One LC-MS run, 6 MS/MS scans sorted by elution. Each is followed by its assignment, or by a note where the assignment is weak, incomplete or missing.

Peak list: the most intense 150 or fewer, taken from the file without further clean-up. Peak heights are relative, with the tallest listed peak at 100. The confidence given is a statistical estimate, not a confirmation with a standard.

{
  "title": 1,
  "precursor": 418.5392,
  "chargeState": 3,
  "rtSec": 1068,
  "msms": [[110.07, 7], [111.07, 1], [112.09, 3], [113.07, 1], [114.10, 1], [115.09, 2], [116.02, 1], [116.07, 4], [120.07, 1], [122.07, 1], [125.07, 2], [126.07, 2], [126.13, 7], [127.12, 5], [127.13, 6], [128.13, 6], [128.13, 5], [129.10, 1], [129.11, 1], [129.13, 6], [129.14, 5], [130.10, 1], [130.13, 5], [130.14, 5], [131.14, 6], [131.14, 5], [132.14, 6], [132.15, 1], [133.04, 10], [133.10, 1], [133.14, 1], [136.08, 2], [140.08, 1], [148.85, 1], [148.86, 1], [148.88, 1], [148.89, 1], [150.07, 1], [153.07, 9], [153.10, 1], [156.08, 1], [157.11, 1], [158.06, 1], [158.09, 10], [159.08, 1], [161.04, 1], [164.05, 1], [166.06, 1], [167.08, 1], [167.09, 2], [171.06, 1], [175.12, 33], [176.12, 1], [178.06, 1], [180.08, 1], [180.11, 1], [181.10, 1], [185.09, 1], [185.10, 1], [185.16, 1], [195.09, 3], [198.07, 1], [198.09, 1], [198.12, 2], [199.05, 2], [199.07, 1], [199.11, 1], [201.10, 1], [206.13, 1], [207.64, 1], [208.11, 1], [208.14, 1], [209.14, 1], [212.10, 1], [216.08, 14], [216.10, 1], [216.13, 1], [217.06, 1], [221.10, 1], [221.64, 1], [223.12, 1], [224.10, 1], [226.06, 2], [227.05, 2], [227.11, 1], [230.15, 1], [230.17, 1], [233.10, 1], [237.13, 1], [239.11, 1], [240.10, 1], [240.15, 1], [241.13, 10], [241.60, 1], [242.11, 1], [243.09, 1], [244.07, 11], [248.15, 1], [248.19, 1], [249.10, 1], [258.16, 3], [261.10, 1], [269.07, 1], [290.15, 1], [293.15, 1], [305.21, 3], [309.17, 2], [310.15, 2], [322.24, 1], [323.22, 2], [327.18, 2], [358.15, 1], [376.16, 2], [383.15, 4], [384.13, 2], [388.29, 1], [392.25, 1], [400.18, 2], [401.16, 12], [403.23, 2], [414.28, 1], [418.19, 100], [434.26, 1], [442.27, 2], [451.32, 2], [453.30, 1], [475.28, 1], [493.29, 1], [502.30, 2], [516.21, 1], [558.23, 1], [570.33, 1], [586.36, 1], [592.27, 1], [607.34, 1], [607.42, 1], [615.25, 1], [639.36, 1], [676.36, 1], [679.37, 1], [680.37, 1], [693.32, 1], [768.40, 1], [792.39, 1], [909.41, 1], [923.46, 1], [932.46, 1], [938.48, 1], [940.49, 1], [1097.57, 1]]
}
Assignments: none
Peptide: no confident match

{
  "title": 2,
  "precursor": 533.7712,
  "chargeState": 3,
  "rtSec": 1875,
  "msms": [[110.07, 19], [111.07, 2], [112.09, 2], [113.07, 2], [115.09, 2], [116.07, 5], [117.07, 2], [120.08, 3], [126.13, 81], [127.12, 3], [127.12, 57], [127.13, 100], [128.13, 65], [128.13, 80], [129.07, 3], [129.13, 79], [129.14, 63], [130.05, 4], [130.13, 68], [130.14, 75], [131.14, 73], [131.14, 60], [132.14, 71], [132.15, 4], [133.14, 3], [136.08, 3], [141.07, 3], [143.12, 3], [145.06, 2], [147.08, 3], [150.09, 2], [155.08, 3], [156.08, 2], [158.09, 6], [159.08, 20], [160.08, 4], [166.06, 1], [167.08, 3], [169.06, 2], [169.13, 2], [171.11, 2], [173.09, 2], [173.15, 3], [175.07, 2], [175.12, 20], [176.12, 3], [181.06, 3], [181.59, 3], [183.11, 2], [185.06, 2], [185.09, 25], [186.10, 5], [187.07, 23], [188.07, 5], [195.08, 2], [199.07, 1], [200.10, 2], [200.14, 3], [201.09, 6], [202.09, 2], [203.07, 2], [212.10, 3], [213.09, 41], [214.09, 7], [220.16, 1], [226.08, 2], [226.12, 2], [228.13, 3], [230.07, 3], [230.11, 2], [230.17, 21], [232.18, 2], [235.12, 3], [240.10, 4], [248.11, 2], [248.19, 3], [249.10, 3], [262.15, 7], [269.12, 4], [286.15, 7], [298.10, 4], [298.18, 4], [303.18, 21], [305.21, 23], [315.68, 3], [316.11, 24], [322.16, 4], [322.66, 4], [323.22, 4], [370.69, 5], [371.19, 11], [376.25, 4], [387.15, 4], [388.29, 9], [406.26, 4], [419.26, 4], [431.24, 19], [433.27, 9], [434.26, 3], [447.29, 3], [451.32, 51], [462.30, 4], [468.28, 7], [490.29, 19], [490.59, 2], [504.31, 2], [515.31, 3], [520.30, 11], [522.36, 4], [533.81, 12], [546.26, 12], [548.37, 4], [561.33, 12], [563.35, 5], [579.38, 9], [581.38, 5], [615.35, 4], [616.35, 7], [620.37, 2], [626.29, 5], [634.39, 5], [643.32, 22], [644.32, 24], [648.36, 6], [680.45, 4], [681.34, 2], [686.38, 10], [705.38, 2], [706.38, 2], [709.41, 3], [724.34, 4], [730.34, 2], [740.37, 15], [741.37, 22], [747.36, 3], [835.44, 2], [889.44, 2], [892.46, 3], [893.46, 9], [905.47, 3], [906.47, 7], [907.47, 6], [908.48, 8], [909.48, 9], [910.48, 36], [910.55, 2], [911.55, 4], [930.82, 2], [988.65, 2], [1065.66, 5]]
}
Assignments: none
Peptide: none found

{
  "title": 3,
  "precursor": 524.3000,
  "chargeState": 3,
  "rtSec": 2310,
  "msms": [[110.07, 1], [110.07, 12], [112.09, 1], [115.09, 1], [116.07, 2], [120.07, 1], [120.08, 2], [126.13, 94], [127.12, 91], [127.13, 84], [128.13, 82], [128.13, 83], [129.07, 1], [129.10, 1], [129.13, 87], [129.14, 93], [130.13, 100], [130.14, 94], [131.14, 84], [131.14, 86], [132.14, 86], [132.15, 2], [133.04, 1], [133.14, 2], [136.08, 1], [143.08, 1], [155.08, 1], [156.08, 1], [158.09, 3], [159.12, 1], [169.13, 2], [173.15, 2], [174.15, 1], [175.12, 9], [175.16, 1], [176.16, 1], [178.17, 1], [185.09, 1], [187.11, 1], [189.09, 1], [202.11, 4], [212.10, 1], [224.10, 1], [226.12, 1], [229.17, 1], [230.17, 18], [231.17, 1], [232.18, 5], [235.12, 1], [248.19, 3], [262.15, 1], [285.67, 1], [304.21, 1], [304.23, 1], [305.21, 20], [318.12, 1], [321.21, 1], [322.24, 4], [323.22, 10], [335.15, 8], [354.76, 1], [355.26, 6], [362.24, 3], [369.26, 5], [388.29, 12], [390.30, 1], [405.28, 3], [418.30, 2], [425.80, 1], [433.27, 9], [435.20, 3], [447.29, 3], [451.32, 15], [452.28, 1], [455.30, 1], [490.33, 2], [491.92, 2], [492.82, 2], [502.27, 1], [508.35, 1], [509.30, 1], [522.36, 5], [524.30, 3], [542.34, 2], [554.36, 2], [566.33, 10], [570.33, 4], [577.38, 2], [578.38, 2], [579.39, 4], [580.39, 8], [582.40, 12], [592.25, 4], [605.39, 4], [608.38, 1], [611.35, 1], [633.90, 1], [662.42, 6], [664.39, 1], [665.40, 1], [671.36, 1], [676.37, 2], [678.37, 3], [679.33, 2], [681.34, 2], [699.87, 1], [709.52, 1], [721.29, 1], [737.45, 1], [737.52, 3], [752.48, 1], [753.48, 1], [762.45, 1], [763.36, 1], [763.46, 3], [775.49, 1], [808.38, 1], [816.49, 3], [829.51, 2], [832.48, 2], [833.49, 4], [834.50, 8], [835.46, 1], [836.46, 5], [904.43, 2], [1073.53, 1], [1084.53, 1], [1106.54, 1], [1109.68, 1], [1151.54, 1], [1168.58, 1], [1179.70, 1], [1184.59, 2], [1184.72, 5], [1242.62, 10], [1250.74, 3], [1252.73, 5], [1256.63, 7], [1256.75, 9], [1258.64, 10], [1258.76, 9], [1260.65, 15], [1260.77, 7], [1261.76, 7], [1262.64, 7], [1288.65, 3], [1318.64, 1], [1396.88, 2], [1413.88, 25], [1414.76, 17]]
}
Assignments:
112.09 → immonium R-17
126.13 → reporter ion
127.12 → reporter ion
127.13 → reporter ion
128.13 → reporter ion
128.13 → reporter ion
129.13 → reporter ion
129.14 → reporter ion
130.13 → reporter ion
130.14 → reporter ion
131.14 → reporter ion
131.14 → reporter ion
132.14 → reporter ion
132.15 → reporter ion
133.04 → immonium C(cam)
133.14 → reporter ion
158.09 → y1-17
175.12 → y1
305.21 → cleaved tag
318.12 → y2-17
335.15 → y2
390.30 → a1
418.30 → b1
425.80 → b2^2+
490.33 → b3^2+
524.30 → precursor^3+
554.36 → b4^2+
592.25 → y4
721.29 → y5
Peptide: [TMTpro]-LK[TMTpro]EQEC[Carbamidomethyl]R (70%); alternatively [TMTpro]-K[TMTpro]LEEAGC[Carbamidomethyl]R (15%)
Likely co-fragmented peptide: [TMTpro]-K[TMTpro]ATGPGK[TMTpro], charge 3, m/z 524.34; its peaks: y1 451.32, y3 605.39, y4 662.42, y5 763.46, y6 834.50

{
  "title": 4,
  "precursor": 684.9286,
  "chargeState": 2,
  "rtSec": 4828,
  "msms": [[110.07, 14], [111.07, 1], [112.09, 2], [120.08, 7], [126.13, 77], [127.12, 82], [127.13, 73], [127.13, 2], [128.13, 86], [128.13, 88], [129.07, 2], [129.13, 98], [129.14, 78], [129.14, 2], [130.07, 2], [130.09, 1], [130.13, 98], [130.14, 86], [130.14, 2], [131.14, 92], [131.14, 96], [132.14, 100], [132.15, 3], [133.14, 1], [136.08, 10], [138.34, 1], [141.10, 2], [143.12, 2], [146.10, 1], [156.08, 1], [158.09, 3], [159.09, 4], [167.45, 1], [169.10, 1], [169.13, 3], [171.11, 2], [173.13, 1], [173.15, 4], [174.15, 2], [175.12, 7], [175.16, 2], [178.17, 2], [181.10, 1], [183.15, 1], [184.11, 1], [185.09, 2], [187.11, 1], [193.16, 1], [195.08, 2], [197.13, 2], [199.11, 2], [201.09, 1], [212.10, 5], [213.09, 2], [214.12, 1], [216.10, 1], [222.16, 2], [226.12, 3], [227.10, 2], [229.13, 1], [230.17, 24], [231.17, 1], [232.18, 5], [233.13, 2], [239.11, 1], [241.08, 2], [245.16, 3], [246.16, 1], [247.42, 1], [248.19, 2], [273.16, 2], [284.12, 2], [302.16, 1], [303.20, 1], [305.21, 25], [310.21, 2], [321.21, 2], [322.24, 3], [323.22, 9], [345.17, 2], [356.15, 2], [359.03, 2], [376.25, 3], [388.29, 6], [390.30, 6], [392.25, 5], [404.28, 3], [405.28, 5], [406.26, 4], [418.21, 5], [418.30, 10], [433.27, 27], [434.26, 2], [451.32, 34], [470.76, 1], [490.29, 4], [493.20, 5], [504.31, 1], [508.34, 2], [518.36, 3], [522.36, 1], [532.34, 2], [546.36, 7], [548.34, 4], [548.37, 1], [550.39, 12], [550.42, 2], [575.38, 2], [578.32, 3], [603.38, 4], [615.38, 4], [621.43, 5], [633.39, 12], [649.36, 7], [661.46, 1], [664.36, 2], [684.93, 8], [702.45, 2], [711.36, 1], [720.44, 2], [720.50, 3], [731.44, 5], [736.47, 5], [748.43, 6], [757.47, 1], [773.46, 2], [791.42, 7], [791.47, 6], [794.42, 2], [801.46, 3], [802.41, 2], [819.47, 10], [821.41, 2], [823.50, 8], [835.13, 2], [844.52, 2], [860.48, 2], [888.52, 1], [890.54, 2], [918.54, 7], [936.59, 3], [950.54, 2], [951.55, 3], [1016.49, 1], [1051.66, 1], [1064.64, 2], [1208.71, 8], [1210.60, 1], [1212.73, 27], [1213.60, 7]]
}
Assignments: none
Peptide: no confident match

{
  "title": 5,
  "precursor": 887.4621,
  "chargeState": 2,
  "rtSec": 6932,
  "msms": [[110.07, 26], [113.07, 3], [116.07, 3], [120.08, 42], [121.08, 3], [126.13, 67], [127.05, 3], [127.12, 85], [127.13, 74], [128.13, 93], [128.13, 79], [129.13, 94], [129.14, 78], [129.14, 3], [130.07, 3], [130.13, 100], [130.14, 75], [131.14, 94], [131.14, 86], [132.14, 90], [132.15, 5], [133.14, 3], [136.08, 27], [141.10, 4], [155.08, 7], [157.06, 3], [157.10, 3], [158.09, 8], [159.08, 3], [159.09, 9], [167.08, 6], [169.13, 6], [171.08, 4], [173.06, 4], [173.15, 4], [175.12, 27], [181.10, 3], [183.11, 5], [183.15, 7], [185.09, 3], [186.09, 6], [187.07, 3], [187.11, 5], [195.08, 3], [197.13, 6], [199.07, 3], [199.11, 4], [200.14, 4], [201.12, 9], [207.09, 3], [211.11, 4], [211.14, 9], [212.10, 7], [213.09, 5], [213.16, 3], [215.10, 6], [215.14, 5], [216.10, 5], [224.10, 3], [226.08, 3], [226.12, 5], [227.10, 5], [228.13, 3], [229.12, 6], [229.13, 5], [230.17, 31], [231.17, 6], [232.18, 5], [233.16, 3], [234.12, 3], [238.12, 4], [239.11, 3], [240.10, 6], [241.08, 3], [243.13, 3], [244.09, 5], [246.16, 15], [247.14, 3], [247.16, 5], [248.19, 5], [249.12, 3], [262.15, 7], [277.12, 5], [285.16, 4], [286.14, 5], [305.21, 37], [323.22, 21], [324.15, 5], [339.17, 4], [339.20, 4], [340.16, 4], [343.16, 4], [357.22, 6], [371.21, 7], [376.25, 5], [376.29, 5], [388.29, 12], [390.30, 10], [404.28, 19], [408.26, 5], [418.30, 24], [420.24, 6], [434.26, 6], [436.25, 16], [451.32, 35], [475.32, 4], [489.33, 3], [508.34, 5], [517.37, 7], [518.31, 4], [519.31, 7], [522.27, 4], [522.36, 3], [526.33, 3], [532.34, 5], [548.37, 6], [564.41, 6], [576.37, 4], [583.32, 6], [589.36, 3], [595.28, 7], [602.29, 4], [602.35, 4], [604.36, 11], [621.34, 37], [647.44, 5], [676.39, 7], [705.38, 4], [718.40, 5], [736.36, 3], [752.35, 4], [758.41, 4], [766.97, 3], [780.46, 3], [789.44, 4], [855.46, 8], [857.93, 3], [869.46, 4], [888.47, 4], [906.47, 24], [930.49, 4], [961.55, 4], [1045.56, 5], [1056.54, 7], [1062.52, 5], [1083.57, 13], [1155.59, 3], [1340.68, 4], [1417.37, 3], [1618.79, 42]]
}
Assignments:
120.08 → immonium F
121.08 → immonium F 13C
126.13 → reporter ion
127.12 → reporter ion
127.13 → reporter ion
128.13 → reporter ion
128.13 → reporter ion
129.13 → reporter ion
129.14 → reporter ion
129.14 → reporter ion
130.13 → reporter ion
130.14 → reporter ion
131.14 → reporter ion
131.14 → reporter ion
132.14 → reporter ion
132.15 → reporter ion
133.14 → reporter ion
158.09 → y1-17
175.12 → y1
229.13 → y2-17
244.09 → int. GDA
246.16 → y2
247.16 → y2 13C
286.14 → int. LGD
305.21 → cleaved tag
343.16 → int. GDAV
408.26 → a1
436.25 → b1
522.27 → y4
583.32 → b2
621.34 → y5
736.36 → y6
906.47 → y8
Peptide: [TMTpro]-MFLGDAVDVFEAR (85%)
Intensity explained: 63% | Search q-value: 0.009

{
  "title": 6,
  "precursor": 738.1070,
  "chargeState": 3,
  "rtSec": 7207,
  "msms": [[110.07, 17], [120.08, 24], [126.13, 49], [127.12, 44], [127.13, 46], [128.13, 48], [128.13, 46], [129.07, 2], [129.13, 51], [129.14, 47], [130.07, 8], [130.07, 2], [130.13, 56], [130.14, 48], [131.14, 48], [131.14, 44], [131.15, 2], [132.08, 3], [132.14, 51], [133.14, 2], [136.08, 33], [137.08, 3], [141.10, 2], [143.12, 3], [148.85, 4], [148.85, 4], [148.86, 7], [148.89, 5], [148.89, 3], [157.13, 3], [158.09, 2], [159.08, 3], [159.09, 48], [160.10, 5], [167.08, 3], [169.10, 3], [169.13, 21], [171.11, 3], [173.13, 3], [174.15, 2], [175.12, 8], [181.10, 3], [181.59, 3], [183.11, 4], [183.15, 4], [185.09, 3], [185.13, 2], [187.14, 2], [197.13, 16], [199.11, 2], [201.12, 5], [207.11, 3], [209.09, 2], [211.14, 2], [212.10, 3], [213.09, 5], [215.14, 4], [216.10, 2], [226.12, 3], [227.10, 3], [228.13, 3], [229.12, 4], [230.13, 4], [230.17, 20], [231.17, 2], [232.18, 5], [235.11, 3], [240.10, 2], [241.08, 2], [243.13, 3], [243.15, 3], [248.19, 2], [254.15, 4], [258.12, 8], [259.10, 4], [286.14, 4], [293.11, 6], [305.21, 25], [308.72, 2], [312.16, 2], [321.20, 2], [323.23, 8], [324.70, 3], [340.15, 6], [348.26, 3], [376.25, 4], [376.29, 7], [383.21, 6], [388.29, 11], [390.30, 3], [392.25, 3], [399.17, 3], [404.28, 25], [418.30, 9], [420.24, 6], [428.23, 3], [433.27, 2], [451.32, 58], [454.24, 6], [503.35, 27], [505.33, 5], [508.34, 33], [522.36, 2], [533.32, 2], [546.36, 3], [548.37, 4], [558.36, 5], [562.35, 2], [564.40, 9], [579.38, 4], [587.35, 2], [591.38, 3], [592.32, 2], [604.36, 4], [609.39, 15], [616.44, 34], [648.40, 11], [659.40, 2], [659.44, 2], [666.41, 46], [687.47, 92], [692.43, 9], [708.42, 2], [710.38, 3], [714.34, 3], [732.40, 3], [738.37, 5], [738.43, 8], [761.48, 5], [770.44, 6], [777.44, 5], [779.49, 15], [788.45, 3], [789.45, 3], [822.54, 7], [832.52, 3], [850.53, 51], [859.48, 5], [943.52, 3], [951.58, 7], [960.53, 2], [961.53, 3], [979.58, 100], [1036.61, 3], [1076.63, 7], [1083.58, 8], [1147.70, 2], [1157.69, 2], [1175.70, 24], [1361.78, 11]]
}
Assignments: none
Peptide: no peptide assigned

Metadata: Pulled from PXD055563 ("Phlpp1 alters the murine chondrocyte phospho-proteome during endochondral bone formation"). This one is from Mus musculus. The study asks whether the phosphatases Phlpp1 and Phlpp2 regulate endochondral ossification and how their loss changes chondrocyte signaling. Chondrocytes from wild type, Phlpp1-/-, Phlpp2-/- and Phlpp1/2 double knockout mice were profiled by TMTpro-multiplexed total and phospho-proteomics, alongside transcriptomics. Sample conditions: material: chondrocytes; extract: total protein (unenriched); fraction: 07. Proteins were digested with trypsin. Instrument used: Orbitrap Fusion Lumos.